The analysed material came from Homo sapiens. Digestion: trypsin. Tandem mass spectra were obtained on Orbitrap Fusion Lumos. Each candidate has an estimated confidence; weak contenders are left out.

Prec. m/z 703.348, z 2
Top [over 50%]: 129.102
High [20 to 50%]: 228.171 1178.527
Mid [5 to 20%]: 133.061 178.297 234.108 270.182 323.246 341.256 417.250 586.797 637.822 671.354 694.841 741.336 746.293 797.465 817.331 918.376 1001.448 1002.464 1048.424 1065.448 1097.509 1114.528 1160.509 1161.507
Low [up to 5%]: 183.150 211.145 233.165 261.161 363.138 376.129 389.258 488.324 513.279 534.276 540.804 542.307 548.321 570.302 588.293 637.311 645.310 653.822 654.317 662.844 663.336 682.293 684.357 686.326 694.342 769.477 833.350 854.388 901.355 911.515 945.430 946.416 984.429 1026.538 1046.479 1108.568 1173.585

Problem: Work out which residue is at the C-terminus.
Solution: Asparagine, i.e. N.

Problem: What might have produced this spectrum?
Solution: VKLFTAHNNM(ox)TN (99%)

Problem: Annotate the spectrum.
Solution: y1+ 133.061, b2-NH3+ 211.145, b2+ 228.171, internal-LF-CO 233.165, y2+ 234.108, internal-LF 261.161, b3-H2O+ 323.246, b3+ 341.256, y3-H2O+ 363.138, internal-NNM(ox) 376.129, internal-KLF 389.258, b4+ 488.324, b9++ 513.279, b10++ 586.797, b11++ 637.311, y11-NH3++ 645.310, y11++ 653.822, prec-CH4SO++ 671.354, y6-CH4SO+ 682.293, prec-H2O++ 694.342, prec-NH3++ 694.841, y6+ 746.293, a7+ 769.477, b7+ 797.465, y7+ 817.331, y8-NH3+ 901.355, b8+ 911.515, y8+ 918.376, y9-CH4SO+ 1001.448, y9-NH3+ 1048.424, y9+ 1065.448, y10-CH4SO+ 1114.528, y10-H2O+ 1160.509, y10-NH3+ 1161.507, y10+ 1178.527